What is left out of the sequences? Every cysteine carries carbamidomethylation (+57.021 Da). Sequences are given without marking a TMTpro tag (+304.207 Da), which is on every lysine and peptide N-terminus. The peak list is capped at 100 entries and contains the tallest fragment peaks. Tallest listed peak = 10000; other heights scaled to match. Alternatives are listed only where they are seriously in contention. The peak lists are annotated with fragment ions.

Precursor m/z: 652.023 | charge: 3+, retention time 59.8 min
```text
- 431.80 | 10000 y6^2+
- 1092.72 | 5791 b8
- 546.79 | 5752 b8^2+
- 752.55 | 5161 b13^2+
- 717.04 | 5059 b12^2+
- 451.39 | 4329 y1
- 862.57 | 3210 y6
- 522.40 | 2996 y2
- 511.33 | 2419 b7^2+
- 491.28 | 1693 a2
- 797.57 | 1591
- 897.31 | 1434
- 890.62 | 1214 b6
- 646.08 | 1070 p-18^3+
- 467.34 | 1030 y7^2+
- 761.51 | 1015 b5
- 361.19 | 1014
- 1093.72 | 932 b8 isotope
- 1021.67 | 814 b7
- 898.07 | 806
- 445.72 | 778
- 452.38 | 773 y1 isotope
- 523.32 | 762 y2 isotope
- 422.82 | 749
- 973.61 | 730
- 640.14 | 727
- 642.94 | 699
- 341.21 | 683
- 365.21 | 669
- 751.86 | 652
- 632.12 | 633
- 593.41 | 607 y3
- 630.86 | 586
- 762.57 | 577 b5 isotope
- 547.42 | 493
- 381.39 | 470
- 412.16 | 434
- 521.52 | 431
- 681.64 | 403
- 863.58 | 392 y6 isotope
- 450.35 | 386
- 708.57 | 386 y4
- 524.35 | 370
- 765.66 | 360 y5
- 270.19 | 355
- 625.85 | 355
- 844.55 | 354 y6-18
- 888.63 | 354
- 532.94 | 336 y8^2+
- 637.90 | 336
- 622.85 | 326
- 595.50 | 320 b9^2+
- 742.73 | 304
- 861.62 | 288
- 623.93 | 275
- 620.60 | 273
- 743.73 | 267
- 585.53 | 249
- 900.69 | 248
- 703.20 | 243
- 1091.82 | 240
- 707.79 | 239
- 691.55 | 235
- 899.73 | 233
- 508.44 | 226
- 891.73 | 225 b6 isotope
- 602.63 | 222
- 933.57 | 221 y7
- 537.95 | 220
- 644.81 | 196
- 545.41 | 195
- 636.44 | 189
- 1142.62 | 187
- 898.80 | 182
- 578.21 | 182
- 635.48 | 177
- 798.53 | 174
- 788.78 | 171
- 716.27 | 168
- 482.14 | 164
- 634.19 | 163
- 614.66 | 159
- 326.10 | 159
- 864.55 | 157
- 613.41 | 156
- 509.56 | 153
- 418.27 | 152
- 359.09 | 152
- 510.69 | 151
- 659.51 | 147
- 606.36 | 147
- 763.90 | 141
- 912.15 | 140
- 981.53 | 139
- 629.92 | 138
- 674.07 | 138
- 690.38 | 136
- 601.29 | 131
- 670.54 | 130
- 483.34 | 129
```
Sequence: LTGNAEMAPGDAAK (firm)
Modifications: only the fixed ones
Calculated monoisotopic mass: 1953.0487 Da
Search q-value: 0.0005
Organism: Streptomyces venezuelae

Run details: The sample material stems from Streptomyces venezuelae. Mycelium from 5-day agar colonies lysed (SDS, French press, boiling), methanol/chloroform precipitated, trypsin digested, TMT16plex (12 channels) labelled, pooled, high-pH reversed-phase fractionated, analysed on Orbitrap Eclipse with RTS. Experimental condition: strain: NRRL B-65442; material: mycelium from agar colonies; time: 5 days; mixed channels: wild type and mtrA deletion, each on MYM agar and R2YE agar; genome: NZ_CP018074.1. The protein sample was treated with trypsin for digestion. Which instrument and fragmentation? Orbitrap Eclipse and CID. Fragment tolerance: 0.5 m/z.